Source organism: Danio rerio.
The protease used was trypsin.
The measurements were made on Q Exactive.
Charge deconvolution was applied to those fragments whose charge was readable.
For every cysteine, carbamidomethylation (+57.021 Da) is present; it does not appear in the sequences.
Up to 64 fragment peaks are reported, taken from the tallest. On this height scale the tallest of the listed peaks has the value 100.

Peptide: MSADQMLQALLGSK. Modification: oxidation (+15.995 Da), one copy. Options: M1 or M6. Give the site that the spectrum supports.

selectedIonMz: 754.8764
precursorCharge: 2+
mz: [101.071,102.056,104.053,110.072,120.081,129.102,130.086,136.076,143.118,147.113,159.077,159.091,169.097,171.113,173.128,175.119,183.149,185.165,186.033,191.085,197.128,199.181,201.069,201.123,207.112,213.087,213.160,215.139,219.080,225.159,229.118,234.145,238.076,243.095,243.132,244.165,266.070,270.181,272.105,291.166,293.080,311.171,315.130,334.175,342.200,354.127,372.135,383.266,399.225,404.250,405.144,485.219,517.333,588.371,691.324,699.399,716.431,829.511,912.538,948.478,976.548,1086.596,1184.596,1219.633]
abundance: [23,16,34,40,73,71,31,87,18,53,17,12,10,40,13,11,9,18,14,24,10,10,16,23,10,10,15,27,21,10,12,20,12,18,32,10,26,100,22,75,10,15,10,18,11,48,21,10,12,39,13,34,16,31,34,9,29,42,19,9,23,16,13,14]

The site is M6: MSADQM[+15.9949]LQALLGSK. b2 at 219.080, y9 at 976.548 and y11 at 1219.633 can be matched with the modification on M6, but not with it on M1.

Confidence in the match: firm
Assignments:
| m/z | ion |
|---|---|
| 101.071 | Imm-Q |
| 104.053 | Imm-M |
| 129.102 | y1-H2O |
| 130.086 | y1-NH3 |
| 147.113 | y1 |
| 191.085 | a2 |
| 201.069 | b2-H2O |
| 219.080 | b2 |
| 234.145 | y2 |
| 272.105 | b3-H2O |
| 291.166 | y3 |
| 315.130 | int ADQ |
| 404.250 | y4 |
| 405.144 | b4 |
| 517.333 | y5 |
| 588.371 | y6 |
| 699.399 | y7-NH3 |
| 716.431 | y7 |
| 829.511 | y8 |
| 976.548 | y9 |
| 1086.596 | y10-H2O |
| 1219.633 | y11 |